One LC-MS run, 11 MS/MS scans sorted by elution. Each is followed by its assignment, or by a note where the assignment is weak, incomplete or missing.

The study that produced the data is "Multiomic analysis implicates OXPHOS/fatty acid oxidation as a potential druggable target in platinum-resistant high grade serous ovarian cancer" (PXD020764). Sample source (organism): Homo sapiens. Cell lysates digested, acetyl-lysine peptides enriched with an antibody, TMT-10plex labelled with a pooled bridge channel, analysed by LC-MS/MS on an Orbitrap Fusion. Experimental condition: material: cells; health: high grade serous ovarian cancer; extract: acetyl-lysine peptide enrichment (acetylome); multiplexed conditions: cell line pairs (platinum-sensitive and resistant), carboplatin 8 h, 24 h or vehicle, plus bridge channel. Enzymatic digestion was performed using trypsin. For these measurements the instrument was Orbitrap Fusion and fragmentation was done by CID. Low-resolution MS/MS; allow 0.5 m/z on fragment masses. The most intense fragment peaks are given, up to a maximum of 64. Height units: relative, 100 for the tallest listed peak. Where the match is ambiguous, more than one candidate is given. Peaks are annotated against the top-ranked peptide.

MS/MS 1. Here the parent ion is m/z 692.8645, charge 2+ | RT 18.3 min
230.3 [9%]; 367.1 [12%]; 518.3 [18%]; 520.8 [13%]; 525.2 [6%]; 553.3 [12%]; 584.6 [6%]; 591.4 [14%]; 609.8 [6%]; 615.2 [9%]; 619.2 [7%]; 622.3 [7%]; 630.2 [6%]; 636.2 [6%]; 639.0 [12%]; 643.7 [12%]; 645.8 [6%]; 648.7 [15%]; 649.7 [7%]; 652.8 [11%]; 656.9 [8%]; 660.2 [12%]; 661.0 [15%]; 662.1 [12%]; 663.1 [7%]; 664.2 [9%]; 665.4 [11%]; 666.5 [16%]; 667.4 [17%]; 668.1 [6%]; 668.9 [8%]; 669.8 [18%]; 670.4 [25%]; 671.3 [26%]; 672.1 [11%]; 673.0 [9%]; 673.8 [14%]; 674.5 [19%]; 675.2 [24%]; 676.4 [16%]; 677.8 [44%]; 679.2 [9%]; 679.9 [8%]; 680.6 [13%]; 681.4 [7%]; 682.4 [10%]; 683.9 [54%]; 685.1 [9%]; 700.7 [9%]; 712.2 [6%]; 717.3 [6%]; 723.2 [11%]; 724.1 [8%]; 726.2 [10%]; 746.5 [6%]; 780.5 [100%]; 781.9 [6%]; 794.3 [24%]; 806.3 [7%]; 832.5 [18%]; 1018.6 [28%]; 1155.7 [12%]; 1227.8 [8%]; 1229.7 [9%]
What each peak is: [(591.4, "y5"), (832.5, "y7 +K[Acetyl]A"), (1018.6, "y9 +GE"), (367.1, "b1 +[TMT6plex]-H"), (553.3, "b3 +GE"), (723.2, "b4 +K[Acetyl]"), (525.2, "a3"), (683.9, "prec-H2O++")]
Candidate: [TMT6plex]-HGEK[Acetyl]APMTSR
P(correct): 0.90
Modifications: a TMT 6/10/11-plex tag on the N-terminus and acetylation on K4
Precursor error: +0.9 ppm
Bonds covered: 4 of 9
Protein's organism: Homo sapiens

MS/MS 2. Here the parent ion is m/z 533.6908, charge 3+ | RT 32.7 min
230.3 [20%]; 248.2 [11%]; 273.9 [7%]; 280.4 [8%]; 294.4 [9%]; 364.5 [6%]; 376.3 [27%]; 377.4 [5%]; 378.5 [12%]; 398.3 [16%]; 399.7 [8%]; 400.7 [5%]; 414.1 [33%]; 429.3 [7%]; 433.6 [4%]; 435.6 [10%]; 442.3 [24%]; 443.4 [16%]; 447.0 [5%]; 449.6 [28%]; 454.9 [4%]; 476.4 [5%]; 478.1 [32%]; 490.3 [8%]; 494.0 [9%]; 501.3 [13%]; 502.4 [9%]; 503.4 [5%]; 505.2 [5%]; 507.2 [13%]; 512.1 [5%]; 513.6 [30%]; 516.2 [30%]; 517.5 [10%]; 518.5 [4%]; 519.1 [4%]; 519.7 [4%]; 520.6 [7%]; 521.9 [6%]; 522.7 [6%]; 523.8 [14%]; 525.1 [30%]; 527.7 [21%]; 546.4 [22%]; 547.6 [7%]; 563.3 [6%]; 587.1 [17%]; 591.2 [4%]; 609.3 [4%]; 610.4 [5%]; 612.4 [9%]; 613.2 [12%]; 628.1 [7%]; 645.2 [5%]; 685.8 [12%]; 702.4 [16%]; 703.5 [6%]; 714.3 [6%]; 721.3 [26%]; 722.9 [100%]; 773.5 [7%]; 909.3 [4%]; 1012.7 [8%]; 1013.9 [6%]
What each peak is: [(376.3, "y1 +K[TMT6plex]"), (546.4, "y2 +K[Acetyl]"), (702.4, "y4 +GV"), (773.5, "y5 +A"), (1012.7, "y8 +PAA"), (507.2, "y8++"), (294.4, "b1++ +[TMT6plex]-K[TMT6plex]"), (414.1, "b4++ +PAA"), (449.6, "b5++ +A"), (478.1, "b6++ +G"), (612.4, "b8++ +VK[Acetyl]"), (377.4, "y1 M+1"), (703.5, "y4 M+1")]
Candidate: [TMT6plex]-K[TMT6plex]PAAAGVK[Acetyl]K[TMT6plex]
P(correct): 0.99
Modifications: a TMT 6/10/11-plex tag on the N-terminus, a TMT 6/10/11-plex tag on K1, acetylation on K8 and a TMT 6/10/11-plex tag on K9
Precursor error: +1.1 ppm
Bonds covered: 6 of 8
Protein's organism: Homo sapiens

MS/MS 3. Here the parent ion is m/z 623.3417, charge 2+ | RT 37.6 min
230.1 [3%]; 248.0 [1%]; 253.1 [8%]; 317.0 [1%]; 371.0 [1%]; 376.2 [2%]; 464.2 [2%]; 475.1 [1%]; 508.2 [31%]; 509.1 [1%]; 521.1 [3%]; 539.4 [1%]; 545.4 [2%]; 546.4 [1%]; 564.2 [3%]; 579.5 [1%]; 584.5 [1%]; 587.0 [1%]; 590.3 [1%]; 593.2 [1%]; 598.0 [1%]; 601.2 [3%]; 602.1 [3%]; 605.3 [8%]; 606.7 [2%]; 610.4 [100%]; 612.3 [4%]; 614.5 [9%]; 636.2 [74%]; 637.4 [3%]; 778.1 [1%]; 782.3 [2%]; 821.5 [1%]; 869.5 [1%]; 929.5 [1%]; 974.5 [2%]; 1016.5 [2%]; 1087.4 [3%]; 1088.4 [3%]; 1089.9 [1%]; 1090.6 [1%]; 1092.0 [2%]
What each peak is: [(610.4, "y5"), (521.1, "b3 +[TMT6plex]-SFG"), (636.2, "b4 +D"), (974.5, "b7 +PAK[Acetyl]"), (614.5, "prec-H2O++")]
Candidate: [TMT6plex]-SFGDPAK[Acetyl]PR
P(correct): 0.95
Modifications: a TMT 6/10/11-plex tag on the N-terminus and acetylation on K7
Precursor error: -2.2 ppm
Bonds covered: 3 of 8
Protein's organism: Homo sapiens

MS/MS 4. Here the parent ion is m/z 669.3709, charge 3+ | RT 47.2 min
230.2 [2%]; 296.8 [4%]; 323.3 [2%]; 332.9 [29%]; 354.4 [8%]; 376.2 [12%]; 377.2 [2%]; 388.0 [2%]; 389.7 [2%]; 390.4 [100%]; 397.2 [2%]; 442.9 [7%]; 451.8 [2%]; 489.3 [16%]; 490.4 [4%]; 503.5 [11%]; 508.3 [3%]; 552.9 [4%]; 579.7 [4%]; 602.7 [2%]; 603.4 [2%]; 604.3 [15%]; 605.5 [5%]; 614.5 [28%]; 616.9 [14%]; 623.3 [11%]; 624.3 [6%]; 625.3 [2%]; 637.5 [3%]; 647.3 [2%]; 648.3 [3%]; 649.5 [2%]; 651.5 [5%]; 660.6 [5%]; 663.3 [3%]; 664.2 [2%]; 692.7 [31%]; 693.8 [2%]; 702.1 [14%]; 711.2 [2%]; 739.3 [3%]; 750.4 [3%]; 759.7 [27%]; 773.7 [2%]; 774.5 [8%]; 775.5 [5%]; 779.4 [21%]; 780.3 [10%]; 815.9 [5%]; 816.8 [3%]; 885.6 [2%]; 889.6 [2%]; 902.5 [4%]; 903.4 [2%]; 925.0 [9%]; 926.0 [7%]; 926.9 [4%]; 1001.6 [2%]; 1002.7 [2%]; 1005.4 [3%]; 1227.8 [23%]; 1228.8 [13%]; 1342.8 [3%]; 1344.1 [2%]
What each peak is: [(376.2, "y1 +K[TMT6plex]"), (489.3, "y2 +I"), (604.3, "y3 +D"), (774.5, "y4 +K[Acetyl]"), (902.5, "y5 +Q"), (451.8, "y5++"), (1001.6, "y6 +V"), (1227.8, "y8 +PE"), (614.5, "y8++"), (1342.8, "y9 +D"), (332.9, "b3++ +[TMT6plex]-RYD"), (779.4, "b4 +D"), (390.4, "b4++"), (1005.4, "b6 +PE"), (503.5, "b6++"), (552.9, "b7++ +V"), (616.9, "b8++ +Q"), (702.1, "b9++ +K[Acetyl]"), (759.7, "b10++ +D"), (815.9, "b11++ +I"), (692.7, "b9-H2O++"), (750.4, "b10-H2O++"), (377.2, "y1 M+1"), (490.4, "y2 M+1"), (605.5, "y3 M+1"), (775.5, "y4 M+1"), (780.3, "b4 M+1"), (903.4, "y5 M+1"), (1228.8, "y8 M+1")]
Candidate: [TMT6plex]-RYDDPEVQK[Acetyl]DIK[TMT6plex]
P(correct): 0.99
Modifications: a TMT 6/10/11-plex tag on the N-terminus, acetylation on K9 and a TMT 6/10/11-plex tag on K12
Precursor error: +1.1 ppm
Bonds covered: 8 of 11
Protein's organism: Homo sapiens

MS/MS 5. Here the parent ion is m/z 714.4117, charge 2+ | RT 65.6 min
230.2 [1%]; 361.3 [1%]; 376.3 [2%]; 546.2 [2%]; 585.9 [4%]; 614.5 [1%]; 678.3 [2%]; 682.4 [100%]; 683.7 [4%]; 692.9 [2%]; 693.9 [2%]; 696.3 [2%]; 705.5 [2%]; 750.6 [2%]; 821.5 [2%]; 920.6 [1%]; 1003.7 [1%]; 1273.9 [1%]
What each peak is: [(376.3, "y1 +K[TMT6plex]"), (546.2, "y2 +K[Acetyl]"), (750.6, "y4 +GF"), (821.5, "y5 +A"), (361.3, "b1 +[TMT6plex]-M"), (678.3, "b4 +M[Oxidation]VA")]
Candidate: [TMT6plex]-MM[Oxidation]VAGFK[Acetyl]K[TMT6plex]
P(correct): 0.75
Could also be: [TMT6plex]-M[Oxidation]MVAGFK[Acetyl]K[TMT6plex] (0.15)
Positional isomers that this scan does not fully resolve.
Protein's organism: Homo sapiens

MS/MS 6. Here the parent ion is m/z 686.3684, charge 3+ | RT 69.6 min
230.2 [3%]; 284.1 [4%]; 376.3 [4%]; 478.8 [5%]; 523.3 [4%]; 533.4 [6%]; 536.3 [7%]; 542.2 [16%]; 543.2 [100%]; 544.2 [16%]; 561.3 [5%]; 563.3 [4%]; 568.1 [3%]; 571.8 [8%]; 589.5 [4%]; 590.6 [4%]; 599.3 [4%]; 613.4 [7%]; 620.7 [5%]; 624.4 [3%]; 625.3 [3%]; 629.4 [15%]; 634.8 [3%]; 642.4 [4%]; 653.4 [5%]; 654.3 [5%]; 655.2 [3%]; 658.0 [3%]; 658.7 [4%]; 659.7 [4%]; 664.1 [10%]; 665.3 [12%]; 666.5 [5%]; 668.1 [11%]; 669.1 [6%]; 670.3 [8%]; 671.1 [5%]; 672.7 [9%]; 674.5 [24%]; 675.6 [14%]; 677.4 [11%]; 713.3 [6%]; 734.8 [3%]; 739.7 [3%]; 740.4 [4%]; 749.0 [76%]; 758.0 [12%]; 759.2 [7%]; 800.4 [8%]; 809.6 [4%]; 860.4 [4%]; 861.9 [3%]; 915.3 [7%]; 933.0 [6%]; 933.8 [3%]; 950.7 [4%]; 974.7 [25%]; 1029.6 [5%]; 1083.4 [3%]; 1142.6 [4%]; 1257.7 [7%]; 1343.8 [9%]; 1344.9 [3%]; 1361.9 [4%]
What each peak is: [(543.2, "y5"), (713.3, "y6 +K[Acetyl]"), (800.4, "y7 +S"), (915.3, "y8 +D"), (1083.4, "y10 +PA"), (542.2, "y10++"), (599.3, "y11++ +N"), (759.2, "b5"), (860.4, "b6 +T"), (974.7, "b7 +N"), (536.3, "b8++ +P"), (1142.6, "b9 +A"), (571.8, "b9++"), (1257.7, "b10 +D"), (629.4, "b10++"), (672.7, "b11++ +S"), (758.0, "b12++ +K[Acetyl]"), (749.0, "b12-H2O++"), (544.2, "y5 M+1")]
Candidate: [TMT6plex]-VMLGETNPADSK[Acetyl]PGTIR
P(correct): 0.90
Modifications: a TMT 6/10/11-plex tag on the N-terminus and acetylation on K12
Precursor error: +0.4 ppm
Bonds covered: 8 of 16

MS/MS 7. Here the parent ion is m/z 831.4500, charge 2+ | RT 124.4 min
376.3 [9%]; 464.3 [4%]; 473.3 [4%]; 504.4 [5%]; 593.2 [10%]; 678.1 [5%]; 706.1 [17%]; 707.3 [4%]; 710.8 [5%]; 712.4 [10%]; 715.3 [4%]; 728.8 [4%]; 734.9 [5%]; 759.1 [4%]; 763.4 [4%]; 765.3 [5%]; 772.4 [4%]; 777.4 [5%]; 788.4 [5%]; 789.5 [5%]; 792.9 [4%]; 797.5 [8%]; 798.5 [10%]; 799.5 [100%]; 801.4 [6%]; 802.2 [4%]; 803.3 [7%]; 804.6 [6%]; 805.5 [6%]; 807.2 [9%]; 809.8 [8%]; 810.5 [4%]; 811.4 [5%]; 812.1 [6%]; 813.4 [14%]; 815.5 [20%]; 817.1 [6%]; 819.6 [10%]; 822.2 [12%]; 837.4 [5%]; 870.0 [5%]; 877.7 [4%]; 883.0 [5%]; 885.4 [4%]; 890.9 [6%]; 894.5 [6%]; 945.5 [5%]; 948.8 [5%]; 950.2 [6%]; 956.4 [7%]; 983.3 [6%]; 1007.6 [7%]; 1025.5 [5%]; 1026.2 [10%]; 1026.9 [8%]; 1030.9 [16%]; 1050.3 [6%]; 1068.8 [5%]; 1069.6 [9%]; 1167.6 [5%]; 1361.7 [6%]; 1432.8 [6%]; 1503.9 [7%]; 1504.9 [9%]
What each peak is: [(712.4, "y6"), (956.4, "y8 +ML"), (1069.6, "y9 +L"), (1361.7, "y11 +YE"), (464.3, "b2 +[TMT6plex]-AY"), (593.2, "b3 +E"), (706.1, "b4 +L"), (837.4, "b5 +M"), (1007.6, "b7 +LG"), (819.6, "b5-H2O"), (822.2, "prec-H2O++")]
Candidate: [TMT6plex]-AYELMLGFYGIR
P(correct): 0.90
Modifications: a TMT 6/10/11-plex tag on the N-terminus
Precursor error: +0.3 ppm
Bonds covered: 7 of 11
Protein's organism: Homo sapiens

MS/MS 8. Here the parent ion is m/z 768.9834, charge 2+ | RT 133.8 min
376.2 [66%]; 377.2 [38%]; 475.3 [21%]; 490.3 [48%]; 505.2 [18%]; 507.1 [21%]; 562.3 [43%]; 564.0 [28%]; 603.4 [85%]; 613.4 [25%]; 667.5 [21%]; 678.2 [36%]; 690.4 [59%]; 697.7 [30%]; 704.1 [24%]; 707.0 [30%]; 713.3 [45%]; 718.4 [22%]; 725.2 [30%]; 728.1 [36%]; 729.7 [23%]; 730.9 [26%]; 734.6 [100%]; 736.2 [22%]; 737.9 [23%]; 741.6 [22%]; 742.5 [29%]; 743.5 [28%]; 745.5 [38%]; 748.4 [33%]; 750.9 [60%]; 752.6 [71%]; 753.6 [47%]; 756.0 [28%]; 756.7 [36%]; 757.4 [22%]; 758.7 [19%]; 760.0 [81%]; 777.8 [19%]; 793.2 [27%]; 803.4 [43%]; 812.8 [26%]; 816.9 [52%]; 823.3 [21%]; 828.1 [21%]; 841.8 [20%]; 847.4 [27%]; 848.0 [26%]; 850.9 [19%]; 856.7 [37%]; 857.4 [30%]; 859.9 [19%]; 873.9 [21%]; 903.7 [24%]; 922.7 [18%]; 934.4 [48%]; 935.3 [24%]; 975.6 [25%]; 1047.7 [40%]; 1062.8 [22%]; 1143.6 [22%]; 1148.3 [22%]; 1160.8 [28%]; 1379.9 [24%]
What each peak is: [(376.2, "y1 +K[TMT6plex]"), (475.3, "y2 +V"), (562.3, "y3 +S"), (690.4, "y4 +Q"), (803.4, "y5 +L"), (934.4, "y6 +M"), (1047.7, "y7 +L"), (1160.8, "y8 +L"), (490.3, "b2 +[TMT6plex]-FL"), (603.4, "b3 +L"), (847.4, "b5 +ML"), (975.6, "b6 +Q"), (1143.6, "b8-H2O"), (760.0, "prec-H2O++"), (935.3, "y6 M+1")]
Candidate: [TMT6plex]-FLLMLQSVK[TMT6plex]
P(correct): 0.99
Modifications: a TMT 6/10/11-plex tag on the N-terminus and a TMT 6/10/11-plex tag on K9
Precursor error: +0.5 ppm
Bonds covered: 8 of 8

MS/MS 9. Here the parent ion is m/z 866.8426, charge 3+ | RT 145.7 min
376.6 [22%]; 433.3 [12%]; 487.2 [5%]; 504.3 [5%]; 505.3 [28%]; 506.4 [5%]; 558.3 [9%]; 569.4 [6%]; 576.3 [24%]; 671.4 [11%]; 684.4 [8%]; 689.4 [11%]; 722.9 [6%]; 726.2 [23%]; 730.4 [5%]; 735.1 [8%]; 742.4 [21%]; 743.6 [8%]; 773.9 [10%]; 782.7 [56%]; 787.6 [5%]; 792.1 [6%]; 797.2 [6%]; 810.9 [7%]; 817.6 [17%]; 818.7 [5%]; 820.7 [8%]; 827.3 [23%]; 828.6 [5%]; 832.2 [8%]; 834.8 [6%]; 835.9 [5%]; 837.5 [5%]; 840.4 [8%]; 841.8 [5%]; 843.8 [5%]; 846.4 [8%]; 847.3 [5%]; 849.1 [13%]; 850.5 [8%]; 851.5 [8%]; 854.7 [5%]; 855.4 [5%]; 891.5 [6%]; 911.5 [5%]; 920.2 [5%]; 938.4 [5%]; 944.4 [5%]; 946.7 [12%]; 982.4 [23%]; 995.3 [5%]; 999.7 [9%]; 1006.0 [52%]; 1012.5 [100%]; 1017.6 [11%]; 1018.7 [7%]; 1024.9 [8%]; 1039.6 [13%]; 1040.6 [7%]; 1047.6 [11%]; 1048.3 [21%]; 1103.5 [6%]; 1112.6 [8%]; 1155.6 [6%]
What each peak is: [(505.3, "y2 +EK[TMT6plex]"), (576.3, "y3 +A"), (689.4, "y4 +L"), (817.6, "y5 +Q"), (1017.6, "y7 +AE"), (558.3, "b4"), (671.4, "b5 +L"), (742.4, "b6 +A"), (1039.6, "b9 +PTV"), (735.1, "b13++"), (827.3, "b15++ +IA"), (891.5, "b16++ +E"), (1012.5, "b18++ +QL"), (1047.6, "b19++ +A"), (999.7, "y7-H2O"), (726.2, "b13-H2O++"), (782.7, "b14-H2O++"), (946.7, "y6 or b17-H2O++"), (506.4, "y2 M+1"), (818.7, "y5 M+1"), (1018.7, "y7 M+1"), (1040.6, "b9 M+1")]
Candidate: [TMT6plex]-GGTILAPTVSAK[Acetyl]TIAEQLAEK[TMT6plex]
P(correct): 0.99
Modifications: a TMT 6/10/11-plex tag on the N-terminus, acetylation on K12 and a TMT 6/10/11-plex tag on K21
Precursor error: +0.5 ppm
Bonds covered: 11 of 20
Protein's organism: Homo sapiens

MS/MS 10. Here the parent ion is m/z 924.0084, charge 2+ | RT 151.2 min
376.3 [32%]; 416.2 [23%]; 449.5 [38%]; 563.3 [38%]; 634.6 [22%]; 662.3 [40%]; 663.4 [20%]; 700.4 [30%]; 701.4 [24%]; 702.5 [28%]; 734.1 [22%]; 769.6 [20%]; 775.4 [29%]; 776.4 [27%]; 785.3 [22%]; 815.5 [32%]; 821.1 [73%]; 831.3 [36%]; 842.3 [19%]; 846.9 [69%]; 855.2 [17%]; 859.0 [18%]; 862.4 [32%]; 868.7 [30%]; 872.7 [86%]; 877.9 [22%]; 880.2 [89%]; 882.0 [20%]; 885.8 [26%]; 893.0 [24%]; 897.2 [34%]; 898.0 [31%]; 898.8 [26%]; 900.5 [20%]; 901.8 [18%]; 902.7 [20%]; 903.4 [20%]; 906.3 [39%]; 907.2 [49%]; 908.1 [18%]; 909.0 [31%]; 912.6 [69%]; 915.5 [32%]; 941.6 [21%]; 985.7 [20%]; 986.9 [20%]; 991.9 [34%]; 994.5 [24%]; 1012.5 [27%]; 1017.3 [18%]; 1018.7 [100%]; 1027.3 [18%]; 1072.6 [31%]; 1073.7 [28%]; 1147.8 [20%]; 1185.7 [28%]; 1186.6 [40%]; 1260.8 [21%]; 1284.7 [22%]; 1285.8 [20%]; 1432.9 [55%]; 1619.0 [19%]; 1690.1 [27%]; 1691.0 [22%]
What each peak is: [(985.7, "y8"), (1072.6, "y9 +S"), (1185.7, "y10 +L"), (1284.7, "y11 +V"), (416.2, "b1 +[TMT6plex]-W"), (563.3, "b2 +F"), (662.3, "b3 +V"), (775.4, "b4 +L"), (862.4, "b5 +S"), (663.4, "b3 M+1"), (1285.8, "y11 M+1")]
Candidate: [TMT6plex]-WFVLSNGLLSYYR
P(correct): 0.90
Modifications: a TMT 6/10/11-plex tag on the N-terminus
Precursor error: +2.3 ppm
Bonds covered: 5 of 12
Protein's organism: Homo sapiens

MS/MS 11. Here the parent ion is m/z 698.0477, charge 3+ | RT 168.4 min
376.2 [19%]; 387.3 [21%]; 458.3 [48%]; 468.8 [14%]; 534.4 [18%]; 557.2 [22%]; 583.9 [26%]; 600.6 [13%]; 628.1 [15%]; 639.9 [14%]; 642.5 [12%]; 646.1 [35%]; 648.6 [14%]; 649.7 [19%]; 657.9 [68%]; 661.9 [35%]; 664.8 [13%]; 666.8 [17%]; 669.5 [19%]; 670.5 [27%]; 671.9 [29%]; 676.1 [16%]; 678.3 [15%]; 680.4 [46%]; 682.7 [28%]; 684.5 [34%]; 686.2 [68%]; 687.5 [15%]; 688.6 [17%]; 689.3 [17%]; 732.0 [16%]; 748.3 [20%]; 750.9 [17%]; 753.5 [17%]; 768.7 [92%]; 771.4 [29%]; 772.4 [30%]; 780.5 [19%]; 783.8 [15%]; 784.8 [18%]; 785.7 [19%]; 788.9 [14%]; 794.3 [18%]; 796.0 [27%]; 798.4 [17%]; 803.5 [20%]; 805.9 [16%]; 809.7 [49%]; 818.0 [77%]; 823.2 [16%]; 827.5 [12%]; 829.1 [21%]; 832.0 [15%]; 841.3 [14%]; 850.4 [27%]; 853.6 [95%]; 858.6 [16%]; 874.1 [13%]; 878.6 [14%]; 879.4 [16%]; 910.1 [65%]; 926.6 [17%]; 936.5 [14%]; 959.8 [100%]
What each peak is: [(387.3, "y3 +LVR"), (458.3, "y4 +A"), (557.2, "y5 +V"), (670.5, "y6 +L"), (798.4, "y7 +Q"), (926.6, "y8 +Q"), (748.3, "b5"), (879.4, "b6 +M"), (936.5, "b7 +G"), (534.4, "b8++ +M"), (583.9, "b9++ +V"), (768.7, "b12++ +QQL"), (818.0, "b13++ +V"), (910.1, "b15++ +AL"), (959.8, "b16++ +V")]
Candidate: [TMT6plex]-GTLC[Carbamidomethyl]SMGMVQQLVALVR
P(correct): 0.90
Modifications: a TMT 6/10/11-plex tag on the N-terminus and carbamidomethylation on C4
Precursor error: +0.3 ppm
Bonds covered: 12 of 16
Protein's organism: Homo sapiens